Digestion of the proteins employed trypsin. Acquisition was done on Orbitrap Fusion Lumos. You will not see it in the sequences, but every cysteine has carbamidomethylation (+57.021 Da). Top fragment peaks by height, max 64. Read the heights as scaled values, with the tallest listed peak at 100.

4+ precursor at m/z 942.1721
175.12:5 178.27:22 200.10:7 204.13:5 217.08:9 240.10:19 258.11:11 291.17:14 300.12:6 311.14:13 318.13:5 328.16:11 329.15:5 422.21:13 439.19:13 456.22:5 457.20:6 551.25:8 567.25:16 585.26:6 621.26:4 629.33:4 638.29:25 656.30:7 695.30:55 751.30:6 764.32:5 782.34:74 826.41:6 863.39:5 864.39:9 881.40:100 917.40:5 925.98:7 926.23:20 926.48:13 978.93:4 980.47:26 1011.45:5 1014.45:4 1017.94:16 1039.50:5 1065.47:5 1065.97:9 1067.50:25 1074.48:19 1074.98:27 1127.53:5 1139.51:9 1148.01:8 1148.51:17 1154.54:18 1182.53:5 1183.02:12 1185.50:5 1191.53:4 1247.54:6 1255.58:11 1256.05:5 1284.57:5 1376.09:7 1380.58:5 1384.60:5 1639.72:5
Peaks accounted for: 204.13 -> y2 +GK, 291.17 -> y3 +S, 422.21 -> y4 +M, 551.25 -> y5 +E, 638.29 -> y6 +S, 695.30 -> y7 +G, 782.34 -> y8 +S, 881.40 -> y9 +V, 980.47 -> y10 +V, 1067.50 -> y11 +S, 1154.54 -> y12 +S, 1255.58 -> y13 +T, 258.11 -> b2 +EQ, 329.15 -> b3 +A, 457.20 -> b4 +Q, 585.26 -> b5 +Q, 656.30 -> b6 +A, 826.41 -> b8 +GL, 1185.50 -> b11 +DDE, 1284.57 -> b12 +V, 1017.94 -> b19++, 1074.48 -> b20++ +L, 1148.01 -> b21++ +F, 1191.53 -> b22++ +S, 1256.05 -> b23++ +E, 764.32 -> y8-H2O, 863.39 -> y9-H2O, 240.10 -> b2-H2O, 311.14 -> b3-H2O, 439.19 -> b4-H2O, 567.25 -> b5-H2O, 1065.47 -> b20-H2O++, 1065.97 -> b20-NH3++, 1139.51 -> b21-NH3++, 1182.53 -> b22-H2O++, 1183.02 -> b22-NH3++, 1247.54 -> b23-NH3++, 200.10 -> int QA, 217.08 -> int ES, 300.12 -> int SET-H2O, 318.13 -> int SET, 328.16 -> int QAQ, 456.22 -> int QAQQ, 1074.98 -> b20++ iso1, 1148.51 -> b21++ iso1
First choice: EQAQQAGLDDEVPHGQESDLFSETSSVVSGSEMSGK [very high, 99%]
Theoretical neutral mass: 3764.6595 Da; Mass error: -0.1 ppm; Share of listed intensity explained: 83%; Cleavages seen: 24 of 35; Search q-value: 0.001; Stretches of unproven order: E1-Q2, G7-L8, D9-E11, P13-D19, G35-K36